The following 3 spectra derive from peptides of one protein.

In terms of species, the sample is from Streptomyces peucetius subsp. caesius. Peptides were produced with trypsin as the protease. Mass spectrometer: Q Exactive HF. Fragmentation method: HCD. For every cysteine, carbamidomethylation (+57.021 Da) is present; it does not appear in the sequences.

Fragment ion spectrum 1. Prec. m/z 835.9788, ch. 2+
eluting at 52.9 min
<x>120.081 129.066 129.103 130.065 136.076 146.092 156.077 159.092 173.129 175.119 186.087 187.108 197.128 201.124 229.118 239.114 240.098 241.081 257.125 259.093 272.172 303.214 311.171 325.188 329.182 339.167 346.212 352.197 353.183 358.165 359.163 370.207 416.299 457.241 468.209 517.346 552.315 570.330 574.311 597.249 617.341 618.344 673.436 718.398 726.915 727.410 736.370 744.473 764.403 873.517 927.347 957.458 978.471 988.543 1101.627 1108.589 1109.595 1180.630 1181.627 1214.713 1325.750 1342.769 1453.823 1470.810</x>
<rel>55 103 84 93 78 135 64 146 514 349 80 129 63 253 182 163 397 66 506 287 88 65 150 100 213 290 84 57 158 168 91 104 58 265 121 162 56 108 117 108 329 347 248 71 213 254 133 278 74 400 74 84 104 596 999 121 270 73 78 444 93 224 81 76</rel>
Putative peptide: TVQQILDEAGVTLKR [0.99]
Annotation: 129.066 is AG internal, 173.129 is a2+, 175.119 is y1+, 201.124 is b2+, 229.118 is LD internal, 257.125 is QQ internal, 303.214 is y2+, 311.171 is b3-H2O+, 329.182 is b3+, 370.207 is QQI internal, 416.299 is y3+, 457.241 is b4+, 517.346 is y4+, 552.315 is b5-H2O+, 570.330 is b5+, 673.436 is y6+, 726.915 is y13-H2O++, 727.410 is y13-NH3++, 744.473 is y7+, 873.517 is y8+, 988.543 is y9+, 1101.627 is y10+, 1214.713 is y11+, 1325.750 is y12-NH3+, 1342.769 is y12+

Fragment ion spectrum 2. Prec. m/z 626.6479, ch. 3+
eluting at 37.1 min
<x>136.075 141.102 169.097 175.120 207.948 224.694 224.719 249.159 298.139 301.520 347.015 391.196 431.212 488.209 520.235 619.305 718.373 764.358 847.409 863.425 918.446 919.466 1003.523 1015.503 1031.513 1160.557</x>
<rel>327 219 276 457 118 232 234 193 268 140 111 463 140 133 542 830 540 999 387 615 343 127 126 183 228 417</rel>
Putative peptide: YLSREDVPAEVVESER [0.99]
Annotation: 136.075 is imm(Y), 141.102 is PA-CO internal, 169.097 is PA internal, 175.120 is y1+, 249.159 is a2+, 298.139 is PAE internal, 391.196 is y3+, 488.209 is SRED internal, 520.235 is y4+, 619.305 is y5+, 718.373 is y6+, 764.358 is b6+, 847.409 is y7+, 863.425 is b7+, 918.446 is y8+, 1003.523 is a9+, 1015.503 is y9+, 1031.513 is b9+, 1160.557 is b10+

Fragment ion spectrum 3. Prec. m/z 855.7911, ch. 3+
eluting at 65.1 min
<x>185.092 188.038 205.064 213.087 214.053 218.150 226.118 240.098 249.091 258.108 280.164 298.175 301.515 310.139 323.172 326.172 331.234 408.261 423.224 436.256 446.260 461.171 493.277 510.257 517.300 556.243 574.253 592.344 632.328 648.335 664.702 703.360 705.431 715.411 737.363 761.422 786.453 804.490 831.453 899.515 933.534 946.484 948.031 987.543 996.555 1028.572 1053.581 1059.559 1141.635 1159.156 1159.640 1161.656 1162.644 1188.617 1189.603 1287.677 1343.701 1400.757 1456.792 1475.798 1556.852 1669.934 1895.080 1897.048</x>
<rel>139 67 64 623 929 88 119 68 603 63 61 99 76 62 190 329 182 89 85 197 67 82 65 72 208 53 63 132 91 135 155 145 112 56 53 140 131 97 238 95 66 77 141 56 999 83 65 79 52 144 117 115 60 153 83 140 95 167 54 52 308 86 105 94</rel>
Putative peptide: TM(+15.99)PDLPPQIGVLVELDKADADLAK [0.99]
Annotation: 185.092 is b2-CH4SO+, 213.087 is PD internal, 218.150 is y2+, 226.118 is PQ internal, 249.091 is b2+, 258.108 is ADA internal, 323.172 is PPQ internal, 326.172 is PDL internal, 331.234 is y3+, 423.224 is PDLP internal, 436.256 is LPPQ internal, 446.260 is y4+, 461.171 is b4+, 493.277 is PPQIG internal, 510.257 is b5-CH4SO+, 517.300 is y5+, 556.243 is b5-H2O+, 574.253 is b5+, 592.344 is PPQIGV internal, 632.328 is y6+, 648.335 is PDLPPQ internal, 703.360 is y7+, 831.453 is y8+, 899.515 is y17++, 946.484 is y9+, 948.031 is y18++, 987.543 is y19-H2O++, 996.555 is y19++, 1059.559 is y10+, 1159.156 is y22++, 1188.617 is y11+, 1287.677 is y12+, 1400.757 is y13+, 1556.852 is y15+, 1669.934 is y16+, 1895.080 is y18+

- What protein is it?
  Elongation factor Ts (tsf, A0ABY6ICE8).

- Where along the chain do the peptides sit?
  TMPDLPPQIGVLVELDKADADLAK (159-182), YLSREDVPAEVVESER (195-210), TVQQILDEAGVTLKR (256-270).

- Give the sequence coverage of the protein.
  55 of 278 residues, which is 20%.